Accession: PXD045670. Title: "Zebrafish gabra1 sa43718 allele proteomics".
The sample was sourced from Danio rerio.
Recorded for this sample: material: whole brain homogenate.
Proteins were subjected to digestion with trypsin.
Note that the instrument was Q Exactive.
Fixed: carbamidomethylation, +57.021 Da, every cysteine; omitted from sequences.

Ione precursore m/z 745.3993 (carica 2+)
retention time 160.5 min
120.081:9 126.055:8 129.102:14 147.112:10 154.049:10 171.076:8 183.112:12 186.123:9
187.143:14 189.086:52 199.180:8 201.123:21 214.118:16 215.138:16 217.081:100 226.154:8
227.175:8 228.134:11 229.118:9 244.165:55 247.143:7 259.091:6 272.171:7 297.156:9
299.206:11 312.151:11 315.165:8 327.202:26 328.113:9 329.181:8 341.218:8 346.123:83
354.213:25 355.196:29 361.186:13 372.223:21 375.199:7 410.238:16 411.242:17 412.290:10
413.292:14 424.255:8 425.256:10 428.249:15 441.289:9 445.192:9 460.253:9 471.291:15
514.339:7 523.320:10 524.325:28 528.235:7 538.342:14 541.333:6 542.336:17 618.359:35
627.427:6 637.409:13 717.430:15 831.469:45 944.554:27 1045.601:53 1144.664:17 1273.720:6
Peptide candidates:
1) SEEVTLNVFVQPK, probability 0.99
PTMs: none
Chemical formula: C67H108N16O22
Error: +1.1 ppm
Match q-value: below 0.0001
Species: Danio rerio
Peak assignments: 120.081 F immonium, 129.102 y1-H2O, 147.112 y1, 183.112 internal-VT-H2O, 186.123 internal-NV-CO, 187.143 internal-TL-CO, 189.086 a2, 201.123 internal-VT, 214.118 internal-NV, 215.138 internal-TL, 217.081 b2, 226.154 y2-H2O, 228.134 internal-LN, 229.118 internal-EV, 244.165 y2, 247.143 internal-VF, 259.091 internal-EE, 327.202 internal-LNV, 328.113 b3-H2O, 329.181 internal-TLN, 346.123 b3, 354.213 y3-H2O, 355.196 y3-NH3, 361.186 internal-NVF, 372.223 y3, 375.199 internal-FVQ, 428.249 internal-VTLN, 445.192 b4, 460.253 internal-NVFV, 471.291 y4, 618.359 y5, 717.430 y6, 831.469 y7, 944.554 y8, 1045.601 y9, 1144.664 y10, 1273.720 y11